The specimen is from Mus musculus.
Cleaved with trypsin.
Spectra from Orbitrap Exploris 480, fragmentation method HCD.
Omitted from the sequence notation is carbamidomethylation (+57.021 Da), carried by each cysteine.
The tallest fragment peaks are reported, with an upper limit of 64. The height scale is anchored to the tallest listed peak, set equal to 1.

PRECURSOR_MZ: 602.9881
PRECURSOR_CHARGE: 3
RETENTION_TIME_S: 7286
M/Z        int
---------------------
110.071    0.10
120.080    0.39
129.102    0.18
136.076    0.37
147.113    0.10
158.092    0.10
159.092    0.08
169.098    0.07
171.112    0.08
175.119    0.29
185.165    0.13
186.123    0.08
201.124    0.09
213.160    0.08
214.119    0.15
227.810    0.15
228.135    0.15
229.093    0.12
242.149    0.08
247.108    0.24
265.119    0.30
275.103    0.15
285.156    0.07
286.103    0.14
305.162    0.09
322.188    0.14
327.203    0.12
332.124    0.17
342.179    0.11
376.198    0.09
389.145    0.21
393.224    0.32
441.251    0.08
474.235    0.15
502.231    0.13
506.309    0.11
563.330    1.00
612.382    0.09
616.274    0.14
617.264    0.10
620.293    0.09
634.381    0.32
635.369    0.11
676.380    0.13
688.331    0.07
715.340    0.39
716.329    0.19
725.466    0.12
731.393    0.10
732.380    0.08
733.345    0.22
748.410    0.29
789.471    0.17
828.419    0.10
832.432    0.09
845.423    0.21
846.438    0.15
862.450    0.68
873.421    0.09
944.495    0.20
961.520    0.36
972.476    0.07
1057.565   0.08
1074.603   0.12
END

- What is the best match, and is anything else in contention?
  EYGGLNVLVNNAGIAFR (near certain, 99%)

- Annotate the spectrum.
  - immonium F, 120.080
- immonium Y, 136.076
- y1-NH3, 158.092
- int GL, 171.112
- y1, 175.119
- int VL-CO, 185.165
- int NV-CO, 186.123
- int VL, 213.160
- int NV, 214.119
- int LN, 228.135
- int NN, 229.093
- int AGI, 242.149
- a2, 265.119
- b2-H2O, 275.103
- int GLN, 285.156
- y2-NH3, 305.162
- y2, 322.188
- int LNV, 327.203
- b3-H2O, 332.124
- int GGLN, 342.179
- y3-NH3, 376.198
- b4-H2O, 389.145
- y3, 393.224
- b5-H2O, 502.231
- y4, 506.309
- y5, 563.330
- b6-H2O, 616.274
- b7-H2O, 715.340
- b7-NH3, 716.329
- b7, 733.345
- y7, 748.410
- b8-H2O, 828.419
- y8-NH3, 845.423
- b8, 846.438
- y8, 862.450
- y9-NH3, 944.495
- y9, 961.520
- y10, 1074.603

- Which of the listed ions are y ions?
  y1, y2, y3, y4, y5, y7, y8, y9 and y10.

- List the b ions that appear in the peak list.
  b7 and b8.